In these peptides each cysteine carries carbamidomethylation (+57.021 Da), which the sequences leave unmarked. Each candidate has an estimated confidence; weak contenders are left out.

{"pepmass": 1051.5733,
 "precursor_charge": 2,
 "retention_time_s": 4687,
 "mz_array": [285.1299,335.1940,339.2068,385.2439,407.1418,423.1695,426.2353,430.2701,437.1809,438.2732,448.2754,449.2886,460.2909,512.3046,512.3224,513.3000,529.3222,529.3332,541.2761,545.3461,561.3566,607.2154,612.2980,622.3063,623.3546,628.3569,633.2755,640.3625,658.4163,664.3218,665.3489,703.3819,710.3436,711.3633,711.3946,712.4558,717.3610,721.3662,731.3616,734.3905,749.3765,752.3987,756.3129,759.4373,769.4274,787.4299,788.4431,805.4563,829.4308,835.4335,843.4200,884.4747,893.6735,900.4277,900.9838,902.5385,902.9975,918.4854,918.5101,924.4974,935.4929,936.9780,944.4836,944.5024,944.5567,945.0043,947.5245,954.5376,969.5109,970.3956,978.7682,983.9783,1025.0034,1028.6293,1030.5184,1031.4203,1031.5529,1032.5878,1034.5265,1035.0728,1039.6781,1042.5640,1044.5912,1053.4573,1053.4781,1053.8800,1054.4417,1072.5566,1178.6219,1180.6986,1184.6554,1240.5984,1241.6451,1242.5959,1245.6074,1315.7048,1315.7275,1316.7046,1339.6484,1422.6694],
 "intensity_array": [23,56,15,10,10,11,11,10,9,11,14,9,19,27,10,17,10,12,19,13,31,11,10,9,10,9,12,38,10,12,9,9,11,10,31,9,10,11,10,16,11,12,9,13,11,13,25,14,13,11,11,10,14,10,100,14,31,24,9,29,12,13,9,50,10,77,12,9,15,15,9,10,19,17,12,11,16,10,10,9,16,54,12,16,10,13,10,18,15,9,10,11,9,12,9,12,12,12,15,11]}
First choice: TLSPIQFHFINQDLLSTK - 0.99
Calculated monoisotopic mass: 2101.1208 Da
Intensity explained: 41%
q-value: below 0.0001
Observed mass: 2101.132 Da
Ion assignments: 335.1940 is y3; 426.2353 is internal SPIQ; 430.2701 is y4-H2O; 448.2754 is y4; 512.3046 is b5; 561.3566 is y5; 640.3625 is b6; 759.4373 is a7; 769.4274 is b7-H2O; 787.4299 is b7; 884.4747 is b15(2+); 900.9838 is y15(2+); 918.4854 is y8; 924.4974 is b8; 935.4929 is y16-H2O(2+); 944.5024 is y16(2+); 945.0043 is y16(2+) iso1; 969.5109 is b17-H2O(2+); 1031.5529 is y9; 1042.5640 is parent-H2O(2+); 1178.6219 is y10; 1184.6554 is b10; 1315.7048 is y11; 1316.7046 is y11 iso1

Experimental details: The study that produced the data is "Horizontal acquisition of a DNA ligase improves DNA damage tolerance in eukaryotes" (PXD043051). Derived from Adineta vaga. Recorded for this sample: material: whole animal soluble protein extract. Peptides were generated by digestion with trypsin. Instrument used: timsTOF Pro.